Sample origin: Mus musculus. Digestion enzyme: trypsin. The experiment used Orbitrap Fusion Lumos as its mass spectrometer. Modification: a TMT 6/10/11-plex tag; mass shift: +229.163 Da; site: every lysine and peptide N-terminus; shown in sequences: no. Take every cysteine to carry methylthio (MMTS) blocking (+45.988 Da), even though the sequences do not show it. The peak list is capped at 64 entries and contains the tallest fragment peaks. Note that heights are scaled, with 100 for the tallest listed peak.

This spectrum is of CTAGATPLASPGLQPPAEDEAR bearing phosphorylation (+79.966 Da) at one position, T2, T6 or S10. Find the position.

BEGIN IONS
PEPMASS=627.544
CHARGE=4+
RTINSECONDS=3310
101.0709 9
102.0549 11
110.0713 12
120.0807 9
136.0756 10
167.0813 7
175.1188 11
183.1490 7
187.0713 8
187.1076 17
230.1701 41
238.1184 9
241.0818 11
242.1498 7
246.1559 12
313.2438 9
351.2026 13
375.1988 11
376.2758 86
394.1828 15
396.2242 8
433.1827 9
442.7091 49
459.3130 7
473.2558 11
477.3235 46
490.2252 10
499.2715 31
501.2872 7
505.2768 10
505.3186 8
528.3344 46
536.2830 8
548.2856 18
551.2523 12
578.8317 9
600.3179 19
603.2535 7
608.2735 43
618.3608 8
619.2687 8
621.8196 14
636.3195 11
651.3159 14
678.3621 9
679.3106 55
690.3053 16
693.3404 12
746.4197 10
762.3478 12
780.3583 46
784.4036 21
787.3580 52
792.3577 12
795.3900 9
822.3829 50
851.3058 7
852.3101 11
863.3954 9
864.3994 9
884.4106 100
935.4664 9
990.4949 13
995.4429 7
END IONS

The ions b6 at 780.3583, y16++ at 864.3994 and b8 at 990.4949 fit S10 and not T6. There is a fit between b4 at 608.2735, b5 at 679.3106 and b6 at 780.3583 and S10, and none between b4 at 608.2735, b5 at 679.3106 and b6 at 780.3583 and T2. The modification is placed on S10, which gives CTAGATPLAS(+79.97)PGLQPPAEDEAR.

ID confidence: firm, 99%
Annotated peaks: y1 (175.1188), y2 (246.1559), y3 (375.1988), y4 (490.2252), y5 (619.2687), y6 (690.3053), y7 (787.3580), y7++ (394.1828), y8 (884.4106), y8++ (442.7091), y16++ (864.3994), b3 (551.2523), b4 (608.2735), b5 (679.3106), b6 (780.3583), b8 (990.4949), y9-NH3 (995.4429), b6-H2O (762.3478), a5 (651.3159), internal LQ (242.1498), internal PGLQ (396.2242), internal PLAS(+79.97)PG (603.2535), imm(Q) (101.0709), imm(E) (102.0549), cleaved tag (230.1701)